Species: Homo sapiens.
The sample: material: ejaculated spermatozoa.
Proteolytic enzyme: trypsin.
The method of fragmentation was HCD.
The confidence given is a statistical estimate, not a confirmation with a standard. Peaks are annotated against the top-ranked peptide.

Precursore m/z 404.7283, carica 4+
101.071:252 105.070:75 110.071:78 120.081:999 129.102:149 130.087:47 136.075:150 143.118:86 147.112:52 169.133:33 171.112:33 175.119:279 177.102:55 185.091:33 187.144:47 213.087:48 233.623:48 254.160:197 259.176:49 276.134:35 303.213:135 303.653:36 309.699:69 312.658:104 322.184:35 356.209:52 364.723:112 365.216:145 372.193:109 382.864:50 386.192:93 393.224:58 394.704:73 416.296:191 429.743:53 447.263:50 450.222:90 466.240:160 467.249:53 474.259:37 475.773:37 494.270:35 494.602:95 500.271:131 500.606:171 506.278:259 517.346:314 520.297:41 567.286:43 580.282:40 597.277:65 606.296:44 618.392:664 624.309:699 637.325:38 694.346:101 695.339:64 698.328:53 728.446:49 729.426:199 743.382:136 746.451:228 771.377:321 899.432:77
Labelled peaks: y1 175.119 | y2 303.213 | y3 416.296 | y4 517.346 | y4²⁺ 259.176 | y5 618.392 | y5²⁺ 309.699 | y6 746.451 | y7²⁺ 447.263 | y8²⁺ 475.773 | y13³⁺ 506.278 | y6-H2O 728.446 | y6-NH3 729.426 | y6-H2O²⁺ 364.723 | y6-NH3²⁺ 365.216 | a2 169.133 | internal PD-CO 185.091 | internal PD 213.087 | internal PR 254.160 | internal FQ 276.134 | internal PRPD 466.240 | internal PRPDT 567.286 | internal PRPDTG 624.309 | imm(Q) 101.071 | imm(F) 120.081
What it could be:
  VPRPDTGFQTTIKR (near certain)
PTMs: none; Formula: C71H118N22O21; Theoretical neutral mass: 1614.8842 Da; Mass error: -0.1 ppm; Explained intensity: 63%; Organism: Homo sapiens; Observed mass: 1614.884 Da